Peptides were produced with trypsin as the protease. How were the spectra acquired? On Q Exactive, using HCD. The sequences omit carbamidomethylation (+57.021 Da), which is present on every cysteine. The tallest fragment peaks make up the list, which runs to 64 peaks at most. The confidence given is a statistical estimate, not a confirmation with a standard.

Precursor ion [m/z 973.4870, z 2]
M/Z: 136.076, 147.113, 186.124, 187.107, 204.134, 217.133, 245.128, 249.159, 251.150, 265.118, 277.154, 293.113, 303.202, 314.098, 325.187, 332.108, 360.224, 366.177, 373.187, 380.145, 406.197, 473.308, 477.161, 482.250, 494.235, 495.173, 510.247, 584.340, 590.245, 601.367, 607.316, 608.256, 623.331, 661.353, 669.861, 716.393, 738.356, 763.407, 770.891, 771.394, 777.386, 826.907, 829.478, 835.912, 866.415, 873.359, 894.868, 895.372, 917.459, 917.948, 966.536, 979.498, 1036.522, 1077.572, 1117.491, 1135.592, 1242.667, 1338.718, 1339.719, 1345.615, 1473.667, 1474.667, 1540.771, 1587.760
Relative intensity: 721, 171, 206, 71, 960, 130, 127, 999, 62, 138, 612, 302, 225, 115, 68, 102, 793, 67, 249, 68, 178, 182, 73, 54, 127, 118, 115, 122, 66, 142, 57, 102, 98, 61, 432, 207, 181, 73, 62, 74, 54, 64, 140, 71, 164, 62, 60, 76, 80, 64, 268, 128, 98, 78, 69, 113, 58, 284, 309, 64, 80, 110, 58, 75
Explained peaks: y1 +K (147.113) | y2 +G (204.134) | y3 +V (303.202) | y4 +G (360.224) | y5 +I (473.308) | y6 +Q (601.367) | y7 +D (716.393) | y8 +L (829.478) | y9 +H (966.536) | y12 +PFQ (1338.718) | y12^2 (669.861) | y14 +SD (1540.771) | y14^2 (770.891) | b2 +IY (277.154) | b3 +E (406.197) | b5 +SD (608.256) | b9 (1117.491) | b11 +LD (1345.615) | b12 +Q (1473.667) | y2-H2O (186.124) | y2-NH3 (187.107) | y6-NH3 (584.340) | y10-NH3 (1077.572) | y12-NH3^2 (661.353) | b5-H2O (590.245) | a2 (249.159) | int(PF-CO) (217.133) | int(PF) (245.128) | int(HL) (251.150) | int(YE-CO) (265.118) | int(YE) (293.113) | int(ESD-H2O) (314.098) | int(ESD) (332.108) | int(HLD) (366.177) | int(PFQ) (373.187) | int(YES) (380.145) | int(QHLD) (494.235) | int(YESD) (495.173) | int(PFQH) (510.247) | int(PFQHL) (623.331) | int(PFQHLD) (738.356) | imm(Y) (136.076) | y14^2 13C (771.394) | y12 13C (1339.719) | b12 13C (1474.667)
Assignment: IYESDPFQHLDQIGVGK
Confidence in the match: very high
Not ruled out: none
Modifications: none | Molecular formula: C88H132N22O28 | Calculated monoisotopic mass: 1944.9581 Da | Share of listed intensity explained: 87% | Backbone bonds with an ion: 12 of 16 | Neutral mass: 1944.959 Da